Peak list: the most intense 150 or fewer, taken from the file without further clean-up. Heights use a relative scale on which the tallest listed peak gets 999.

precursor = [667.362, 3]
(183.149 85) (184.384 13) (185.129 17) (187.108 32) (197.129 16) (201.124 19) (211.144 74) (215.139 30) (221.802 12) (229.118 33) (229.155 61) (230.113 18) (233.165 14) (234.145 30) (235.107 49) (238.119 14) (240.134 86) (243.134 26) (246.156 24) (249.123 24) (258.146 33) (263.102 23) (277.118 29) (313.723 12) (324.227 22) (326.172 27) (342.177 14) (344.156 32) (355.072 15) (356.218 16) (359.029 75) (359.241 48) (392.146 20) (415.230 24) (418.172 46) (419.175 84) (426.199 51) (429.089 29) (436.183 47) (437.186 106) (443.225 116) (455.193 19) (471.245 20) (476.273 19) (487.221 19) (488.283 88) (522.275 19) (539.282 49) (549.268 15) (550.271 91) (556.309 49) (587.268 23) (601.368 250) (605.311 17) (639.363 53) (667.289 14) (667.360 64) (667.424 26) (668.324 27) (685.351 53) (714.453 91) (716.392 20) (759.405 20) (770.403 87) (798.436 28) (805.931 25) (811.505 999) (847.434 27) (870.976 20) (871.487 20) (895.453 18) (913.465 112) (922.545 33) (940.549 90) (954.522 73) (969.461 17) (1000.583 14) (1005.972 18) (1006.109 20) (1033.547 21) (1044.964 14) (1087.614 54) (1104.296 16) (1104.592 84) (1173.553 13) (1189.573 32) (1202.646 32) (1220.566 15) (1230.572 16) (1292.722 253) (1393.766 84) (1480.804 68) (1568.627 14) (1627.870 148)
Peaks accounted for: 246.156 [y2 +AR], 359.241 [y3 +L], 488.283 [y4 +E], 601.368 [y5 +L], 714.453 [y6 +L], 811.505 [y7 +P], 940.549 [y8 +E], 1087.614 [y9 +F], 1202.646 [y10 +D], 230.113 [b3 +TGA], 344.156 [b4 +N], 443.225 [b5 +V], 556.309 [b6 +I], 685.351 [b7 +E], 798.436 [b8 +I], 913.465 [b9 +D], 1189.573 [b11 +FE], 922.545 [y8-18], 426.199 [b5-17], 539.282 [b6-17], 895.453 [b9-18], 415.230 [a5], 667.360 [precursor^3], 183.149 [int PL-28], 185.129 [int LA], 201.124 [int ID-28], 211.144 [int PL], 215.139 [int IE-28], 229.118 [int ID], 235.107 [int DF-28], 243.134 [int IE], 249.123 [int FE-28], 263.102 [int DF], 277.118 [int FE], 324.227 [int PLL], 342.177 [int GANV], 356.218 [int IEI], 392.146 [int DFE], 471.245 [int IEID]
Proposed sequence: TGANVIEIDFEPLLELAR (confidence 99%)
PTMs: none; Formula: C90H146N22O29; Bonds covered: 14 of 17; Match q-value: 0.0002; Precursor neutral mass: 1999.064 Da

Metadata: The sample was prepared from Saccharomyces cerevisiae. Sample details: material: affinity pull-down eluate. The peptides come from proteins digested with trypsin. Mass spectrometer: Orbitrap Fusion Lumos. Fragment m/z values are singly charged equivalents where a charge could be assigned, and as recorded otherwise.